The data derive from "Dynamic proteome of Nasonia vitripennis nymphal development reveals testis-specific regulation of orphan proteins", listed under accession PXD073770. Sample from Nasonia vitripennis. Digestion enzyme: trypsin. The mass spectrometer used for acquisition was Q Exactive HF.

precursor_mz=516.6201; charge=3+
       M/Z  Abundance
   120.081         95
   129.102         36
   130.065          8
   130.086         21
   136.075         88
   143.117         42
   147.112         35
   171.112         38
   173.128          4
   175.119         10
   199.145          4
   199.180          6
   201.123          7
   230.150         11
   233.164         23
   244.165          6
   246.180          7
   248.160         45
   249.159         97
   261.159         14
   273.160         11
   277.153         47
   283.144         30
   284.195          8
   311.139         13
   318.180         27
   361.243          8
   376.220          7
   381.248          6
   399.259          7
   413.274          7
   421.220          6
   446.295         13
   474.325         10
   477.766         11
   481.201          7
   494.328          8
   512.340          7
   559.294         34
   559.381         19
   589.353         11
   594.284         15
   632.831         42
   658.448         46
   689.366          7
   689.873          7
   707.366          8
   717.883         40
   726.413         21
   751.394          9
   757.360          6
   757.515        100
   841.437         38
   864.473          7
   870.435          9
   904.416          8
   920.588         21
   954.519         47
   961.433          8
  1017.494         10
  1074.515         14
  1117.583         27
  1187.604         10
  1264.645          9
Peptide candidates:
* IGLFYLDHDLITK, firm, 99%
Mods: none | Molecular formula: C74H114N16O20 | Calculated monoisotopic mass: 1546.8395 Da | Explained intensity: 72% | Order not shown by the fragments: none
Peak annotations: int(YL-CO) (249.159), immonium F (120.081), immonium Y (136.075), y_8 (954.519), int(YL) (277.153), y_2 (248.160), y_10 2+ (632.831), a_2 (143.117), y_12 2+ (717.883), b_2 (171.112), y_7 (841.437), y_1-H2O (129.102), y_1 (147.112), y_9 2+ (559.294), int(FY-CO) (283.144), y_9 (1117.583), int(GLF) (318.180), int(LF-CO) (233.164), y_6 (726.413), y_1-NH3 (130.086), b_9 (1074.515), int(LF) (261.159), int(FY) (311.139), y_8 2+ (477.766), y_5 (589.353), y_2-H2O (230.150), b_10 (1187.604), y_4 (474.325), y_10 (1264.645), y_3 (361.243), b_3 (284.195), y_11 2+ iso1 (689.873), int(LDHD) (481.201), y_11 2+ (689.366), y_7 2+ (421.220)